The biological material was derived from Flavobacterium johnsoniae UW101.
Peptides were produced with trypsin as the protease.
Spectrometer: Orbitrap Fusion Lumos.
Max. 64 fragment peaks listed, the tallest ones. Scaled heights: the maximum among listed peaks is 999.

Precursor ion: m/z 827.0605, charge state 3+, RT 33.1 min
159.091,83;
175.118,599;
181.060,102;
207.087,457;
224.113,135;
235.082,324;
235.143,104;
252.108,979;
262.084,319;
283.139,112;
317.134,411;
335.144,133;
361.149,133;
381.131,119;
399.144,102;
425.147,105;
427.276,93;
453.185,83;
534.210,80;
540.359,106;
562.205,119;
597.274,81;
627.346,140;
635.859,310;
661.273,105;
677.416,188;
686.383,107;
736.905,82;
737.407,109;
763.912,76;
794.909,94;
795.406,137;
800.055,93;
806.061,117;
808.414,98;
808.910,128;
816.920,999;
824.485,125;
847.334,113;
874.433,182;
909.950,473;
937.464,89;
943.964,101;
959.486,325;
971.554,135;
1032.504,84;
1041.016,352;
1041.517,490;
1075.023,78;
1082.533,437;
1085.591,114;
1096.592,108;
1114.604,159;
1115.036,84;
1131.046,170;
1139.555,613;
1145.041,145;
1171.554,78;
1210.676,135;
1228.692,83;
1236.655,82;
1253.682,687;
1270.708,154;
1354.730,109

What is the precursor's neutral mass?
Mass (neutral) 2478.160 Da, computed as (m/z − 1.00728) × 3.

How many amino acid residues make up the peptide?
A total of 20 residues.

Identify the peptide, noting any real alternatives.
HNM(ox)YVADC(cam)TTPANFFHLLRR [99%]

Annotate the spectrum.
  175.118 y1
  224.113 a2
  235.082 b2-NH3
  252.108 b2
  262.084 internal NM(ox)
  283.139 internal PAN
  335.144 b3-CH4SO
  381.131 b3-H2O
  399.144 b3
  425.147 internal NM(ox)Y
  427.276 y3-NH3
  534.210 a4
  540.359 y4-NH3
  562.205 b4
  597.274 b5-CH4SO
  627.346 y10-NH3++
  635.859 y10++
  661.273 b5
  677.416 y5-NH3
  686.383 y11++
  736.905 y12++
  737.407 y12++ M+1
  808.414 y13-NH3++
  808.910 y13-NH3++ M+1
  816.920 y13++
  824.485 y6-NH3
  847.334 b7
  874.433 y14++
  909.950 y15++
  959.486 y16++
  971.554 y7-NH3
  1032.504 y17-NH3++
  1041.016 y17++
  1041.517 y17++ M+1
  1085.591 y8-NH3
  1139.555 y19-CH4SO++
  1171.554 y19++
  1253.682 y10-NH3
  1270.708 y10
  1354.730 y11-NH3

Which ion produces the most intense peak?
That peak, m/z 816.920, is y13++: the last 13 residues (CTTPANFFHLLRR), charge 2+.